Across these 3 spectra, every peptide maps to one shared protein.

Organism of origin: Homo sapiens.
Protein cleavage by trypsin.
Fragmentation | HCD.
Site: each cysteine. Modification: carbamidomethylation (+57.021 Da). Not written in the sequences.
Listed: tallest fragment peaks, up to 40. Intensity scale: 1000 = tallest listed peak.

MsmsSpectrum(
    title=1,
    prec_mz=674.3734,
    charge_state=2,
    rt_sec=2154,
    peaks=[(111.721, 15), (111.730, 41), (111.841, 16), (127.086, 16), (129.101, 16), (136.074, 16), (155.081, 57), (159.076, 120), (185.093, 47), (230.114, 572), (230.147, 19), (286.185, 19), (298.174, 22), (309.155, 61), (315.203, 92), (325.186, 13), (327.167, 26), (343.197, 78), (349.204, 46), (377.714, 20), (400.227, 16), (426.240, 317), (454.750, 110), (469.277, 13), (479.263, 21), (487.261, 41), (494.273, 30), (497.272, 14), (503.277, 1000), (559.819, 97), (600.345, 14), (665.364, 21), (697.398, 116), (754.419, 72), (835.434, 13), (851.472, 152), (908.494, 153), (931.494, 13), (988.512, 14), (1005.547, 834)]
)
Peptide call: TGALPGPGPLSNPR[+14.0157]
Estimated probability: 99%
Ions assigned:
- internal PG-CO, 127.086
- internal PG, 155.081
- b2, 159.076
- b3, 230.114
- y2, 286.185
- internal PLS, 298.174
- internal PGPG, 309.155
- a4, 315.203
- b4-H2O, 325.186
- b4, 343.197
- y7++, 377.714
- y3, 400.227
- y8++, 426.240
- y9++, 454.750
- a6, 469.277
- b6-H2O, 479.263
- y4, 487.261
- y10-H2O++, 494.273
- b6, 497.272
- y10++, 503.277
- y11++, 559.819
- y5, 600.345
- prec-H2O++, 665.364
- y6, 697.398
- y7, 754.419
- y8, 851.472
- y9, 908.494
- y10-NH3, 988.512
- y10, 1005.547

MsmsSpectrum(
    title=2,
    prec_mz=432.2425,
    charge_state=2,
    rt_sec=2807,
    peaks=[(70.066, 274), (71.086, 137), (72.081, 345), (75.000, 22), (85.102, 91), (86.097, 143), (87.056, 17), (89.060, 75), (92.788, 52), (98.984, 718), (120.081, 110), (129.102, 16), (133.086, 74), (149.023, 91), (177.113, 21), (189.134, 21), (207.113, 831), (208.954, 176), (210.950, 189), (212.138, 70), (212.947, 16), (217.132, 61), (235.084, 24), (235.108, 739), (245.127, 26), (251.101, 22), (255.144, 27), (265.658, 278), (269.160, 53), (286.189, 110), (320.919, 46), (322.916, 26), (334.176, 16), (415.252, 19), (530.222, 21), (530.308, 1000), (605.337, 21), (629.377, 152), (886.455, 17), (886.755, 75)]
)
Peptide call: SFVPFPR[+14.0157]
Estimated probability: 85%
Ions assigned:
- imm P, 70.066
- imm V, 72.081
- imm F, 120.081
- y1, 189.134
- a2, 207.113
- internal PF-CO, 217.132
- b2, 235.108
- internal PF, 245.127
- y4++, 265.658
- y2-NH3, 269.160
- y2, 286.189
- b3, 334.176
- y4, 530.308
- y5, 629.377

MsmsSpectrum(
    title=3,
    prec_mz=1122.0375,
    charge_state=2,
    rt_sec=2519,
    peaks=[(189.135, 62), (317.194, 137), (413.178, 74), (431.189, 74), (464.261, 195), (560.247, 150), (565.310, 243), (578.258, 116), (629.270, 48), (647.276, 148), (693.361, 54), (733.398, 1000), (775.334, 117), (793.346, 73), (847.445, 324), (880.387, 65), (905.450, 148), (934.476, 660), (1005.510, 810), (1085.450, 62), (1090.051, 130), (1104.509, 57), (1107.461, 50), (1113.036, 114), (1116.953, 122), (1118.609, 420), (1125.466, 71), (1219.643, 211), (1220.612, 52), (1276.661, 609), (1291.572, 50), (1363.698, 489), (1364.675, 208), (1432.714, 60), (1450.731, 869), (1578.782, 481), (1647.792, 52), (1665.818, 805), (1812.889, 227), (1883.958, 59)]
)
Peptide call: GAGSSAFSQSSGTLASNPATFQR[+14.0157]
Estimated probability: 99%
Ions assigned:
- y1, 189.135
- y2, 317.194
- b6-H2O, 413.178
- b6, 431.189
- y3, 464.261
- b7-H2O, 560.247
- y4, 565.310
- b7, 578.258
- b8-H2O, 647.276
- y6, 733.398
- b9-H2O, 775.334
- b9, 793.346
- y7, 847.445
- b10, 880.387
- y8, 934.476
- y9, 1005.510
- b13-H2O, 1107.461
- prec-H2O++, 1113.036
- y10, 1118.609
- y11, 1219.643
- y12, 1276.661
- y13, 1363.698
- y14-H2O, 1432.714
- y14, 1450.731
- y15, 1578.782
- y16-H2O, 1647.792
- y16, 1665.818
- y17, 1812.889

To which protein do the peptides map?
Decreased expression in renal and prostate cancer protein (DERPC, P0CG12).

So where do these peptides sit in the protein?
TGALPGPGPLSNPR (133-146), GAGSSAFSQSSGTLASNPATFQR (365-387), SFVPFPR (488-494).

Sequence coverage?
The protein has 524 residues and they cover 44 of them (8%).